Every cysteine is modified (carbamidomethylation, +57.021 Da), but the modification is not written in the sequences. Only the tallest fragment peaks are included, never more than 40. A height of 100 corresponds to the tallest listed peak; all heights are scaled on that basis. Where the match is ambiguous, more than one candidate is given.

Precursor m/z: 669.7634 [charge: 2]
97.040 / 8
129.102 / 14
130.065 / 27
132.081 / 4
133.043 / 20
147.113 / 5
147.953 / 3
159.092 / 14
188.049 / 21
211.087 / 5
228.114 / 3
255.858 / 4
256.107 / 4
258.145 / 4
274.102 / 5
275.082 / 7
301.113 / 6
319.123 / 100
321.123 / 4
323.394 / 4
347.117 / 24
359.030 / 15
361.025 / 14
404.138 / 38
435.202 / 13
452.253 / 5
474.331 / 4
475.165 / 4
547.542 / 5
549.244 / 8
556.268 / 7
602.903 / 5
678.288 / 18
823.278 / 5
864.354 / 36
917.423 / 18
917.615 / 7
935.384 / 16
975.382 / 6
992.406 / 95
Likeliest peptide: CWGAGEENCQK
Match probability: 99%
Lower-ranked matches: n/a
Formula: C53H79N17O20S2
Monoisotopic mass: 1337.5129 Da
Matched intensity: 69%
Bond coverage: 7 of 10
Protein match: Epidermal growth factor receptor (EGFR, P00533)
Protein positions: 199-209
Species: Homo sapiens
Observed mass: 1337.512 Da
Identified fragments: 129.102 (y1-18) | 133.043 (a1) | 147.113 (y1) | 159.092 (immonium W) | 258.145 (y2-17) | 275.082 (internal NC) | 319.123 (a2) | 347.117 (b2) | 404.138 (b3) | 435.202 (y3) | 549.244 (y4) | 678.288 (y5) | 864.354 (y7) | 935.384 (y8) | 975.382 (y9-17) | 992.406 (y9)

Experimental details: Material from Homo sapiens was analysed. Sample conditions: material: cells; genotype: EGFR S1039A; extract: EGFR immunoprecipitate; method: AP-MS, Q Exactive. Fragmentation was carried out by HCD.